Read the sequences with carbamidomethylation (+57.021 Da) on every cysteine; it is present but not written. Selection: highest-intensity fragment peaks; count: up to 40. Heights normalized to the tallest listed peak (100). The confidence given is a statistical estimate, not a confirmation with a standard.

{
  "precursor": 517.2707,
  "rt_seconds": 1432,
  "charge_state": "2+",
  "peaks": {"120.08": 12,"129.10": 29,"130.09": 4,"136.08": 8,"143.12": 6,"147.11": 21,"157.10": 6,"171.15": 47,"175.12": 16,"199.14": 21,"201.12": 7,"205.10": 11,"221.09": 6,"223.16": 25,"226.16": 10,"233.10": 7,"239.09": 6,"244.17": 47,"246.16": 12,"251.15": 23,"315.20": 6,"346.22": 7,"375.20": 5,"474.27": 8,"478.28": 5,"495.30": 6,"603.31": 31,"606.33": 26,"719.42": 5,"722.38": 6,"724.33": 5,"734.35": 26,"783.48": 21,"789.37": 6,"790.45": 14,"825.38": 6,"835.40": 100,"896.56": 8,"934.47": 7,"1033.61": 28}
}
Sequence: VVTMEVEAR, 99%
Monoisotopic mass: 1032.5274 Da
Matched intensity: 46%
Bond coverage: 8 of 8
Residues the ladder does not order: none
Assignments:
| m/z | ion |
|---|---|
| 171.15 | a2 |
| 175.12 | y1 |
| 199.14 | b2 |
| 201.12 | internal VT |
| 205.10 | internal TM-28 |
| 233.10 | internal TM |
| 246.16 | y2 |
| 375.20 | y3 |
| 474.27 | y4 |
| 603.31 | y5 |
| 734.35 | y6 |
| 835.40 | y7 |
| 934.47 | y8 |

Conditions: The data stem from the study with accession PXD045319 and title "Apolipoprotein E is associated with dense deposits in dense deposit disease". Source species: Homo sapiens. FFPE kidney sections; glomeruli laser-microdissected, heat-extracted in Tris/zwittergent, reduced (TCEP), alkylated, trypsin/LysC digested; nanoLC C18 80-min gradient, DDA on Orbitrap Exploris 480 or Q Exactive HF. Conditions of this sample: material: laser-microdissected glomeruli (FFPE kidney biopsy). enzyme=trypsin.